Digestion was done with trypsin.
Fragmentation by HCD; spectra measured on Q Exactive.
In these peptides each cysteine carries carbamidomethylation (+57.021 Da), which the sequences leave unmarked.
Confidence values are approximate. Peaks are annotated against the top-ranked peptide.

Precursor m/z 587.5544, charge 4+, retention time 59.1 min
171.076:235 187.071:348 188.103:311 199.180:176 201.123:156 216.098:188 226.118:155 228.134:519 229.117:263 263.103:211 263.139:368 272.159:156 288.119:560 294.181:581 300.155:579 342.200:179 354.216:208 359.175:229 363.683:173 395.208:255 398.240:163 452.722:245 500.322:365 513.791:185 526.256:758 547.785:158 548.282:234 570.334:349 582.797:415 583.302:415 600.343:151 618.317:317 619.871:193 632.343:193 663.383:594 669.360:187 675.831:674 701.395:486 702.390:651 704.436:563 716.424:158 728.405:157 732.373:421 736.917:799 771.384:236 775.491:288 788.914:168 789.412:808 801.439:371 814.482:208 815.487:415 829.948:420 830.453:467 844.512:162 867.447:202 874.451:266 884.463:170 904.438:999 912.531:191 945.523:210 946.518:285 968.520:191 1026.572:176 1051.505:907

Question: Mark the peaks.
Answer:
y4	500.32
y5 2+	294.18
y7	789.41
y7 2+	395.21
y8	904.44
y8 2+	452.72
y9	1051.51
y9 2+	526.26
y10 2+	582.80
y11 2+	618.32
y12 2+	675.83
y13 2+	732.37
y14 2+	788.91
b2	216.10
b7	771.38
b8	884.46
b10-H2O 2+	547.79
b10-NH3 2+	548.28
a2	188.10
parent-NH3 4+	583.30
int(DA)	187.07
int(LD-CO)	201.12
int(PQ)	226.12
int(LD)	229.12
int(FD)	263.10
int(LDA)	300.16
int(LLD)	342.20
int(PQK)	354.22

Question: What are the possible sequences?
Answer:
1. NTTFHGILLDALFDSDSPQKK, 99%

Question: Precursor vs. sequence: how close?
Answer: The mass error is +1.2 ppm, as the calculated m/z is 587.5537.